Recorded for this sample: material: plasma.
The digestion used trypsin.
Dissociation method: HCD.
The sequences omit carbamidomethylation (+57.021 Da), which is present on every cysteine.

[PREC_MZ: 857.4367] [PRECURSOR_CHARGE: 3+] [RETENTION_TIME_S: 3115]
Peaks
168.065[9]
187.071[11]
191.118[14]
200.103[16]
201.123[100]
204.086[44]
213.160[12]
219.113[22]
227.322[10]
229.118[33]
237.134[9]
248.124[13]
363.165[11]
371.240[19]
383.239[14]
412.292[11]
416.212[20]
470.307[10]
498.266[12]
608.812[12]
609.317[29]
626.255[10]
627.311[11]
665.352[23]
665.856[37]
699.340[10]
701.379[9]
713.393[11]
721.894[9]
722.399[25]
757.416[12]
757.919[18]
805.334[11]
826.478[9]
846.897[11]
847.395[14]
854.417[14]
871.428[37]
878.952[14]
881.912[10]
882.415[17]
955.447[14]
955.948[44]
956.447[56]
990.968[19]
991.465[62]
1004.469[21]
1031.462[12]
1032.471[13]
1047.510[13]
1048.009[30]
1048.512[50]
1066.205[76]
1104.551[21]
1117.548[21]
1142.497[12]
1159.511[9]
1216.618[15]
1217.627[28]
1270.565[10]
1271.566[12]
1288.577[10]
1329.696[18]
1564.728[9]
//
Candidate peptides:
1) DLGEENFKALVLIAFAQYLQQC, 85%
2) none of these, 15%
Molecular formula: C117H180N28O35S | Theoretical neutral mass: 2569.2887 Da | Mass error: -0.2 ppm | Explained intensity: 24% | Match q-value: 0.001 | Termini: one end was not made by the enzyme
Assignments: 201.123 = a2, 229.118 = b2, 363.165 = internal AQY, 412.292 = internal KALV, 608.812 = b11++, 665.352 = b12++, 721.894 = b13++, 757.416 = b14++, 757.919 = b14++ 13C, 805.334 = b7, 1004.469 = b9, 1117.548 = b10, 1216.618 = b11, 1329.696 = b12